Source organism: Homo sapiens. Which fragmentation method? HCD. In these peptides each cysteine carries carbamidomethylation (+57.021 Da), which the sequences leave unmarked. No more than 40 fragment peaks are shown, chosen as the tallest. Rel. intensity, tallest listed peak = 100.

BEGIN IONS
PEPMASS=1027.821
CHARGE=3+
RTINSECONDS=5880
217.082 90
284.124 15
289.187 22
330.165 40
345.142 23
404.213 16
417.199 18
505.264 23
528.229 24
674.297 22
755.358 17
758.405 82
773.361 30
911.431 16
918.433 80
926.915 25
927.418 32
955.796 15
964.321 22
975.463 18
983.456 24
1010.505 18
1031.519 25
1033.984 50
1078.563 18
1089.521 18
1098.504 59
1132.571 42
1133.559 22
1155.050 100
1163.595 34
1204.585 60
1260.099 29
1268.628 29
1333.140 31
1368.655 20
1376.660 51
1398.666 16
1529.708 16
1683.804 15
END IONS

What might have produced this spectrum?
SELSEQVLETLHDAMHETLCPGVTDAAK
Confidence: high

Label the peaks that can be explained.
b(2) (217.082) | y(3) (289.187) | b(3) (330.165) | int SEQ (345.142) | y(4) (404.213) | b(4) (417.199) | y(5) (505.264) | b(5)-H2O (528.229) | b(6) (674.297) | b(7)-H2O (755.358) | y(8) (758.405) | b(7) (773.361) | y(9) (918.433) | y(17)^2+ (926.915) | y(17)^2+ isotope (927.418) | y(26)^3+ (955.796) | b(17)^2+ (975.463) | y(18)^2+ (983.456) | y(10) (1031.519) | y(19)^2+ (1033.984) | y(20)^2+ (1098.504) | y(11) (1132.571) | y(21)^2+ (1155.050) | y(22)^2+ (1204.585) | y(23)-NH3^2+ (1260.099) | y(23)^2+ (1268.628) | y(24)^2+ (1333.140) | y(25)^2+ (1376.660) | y(13) (1398.666) | y(14) (1529.708) | b(15) (1683.804)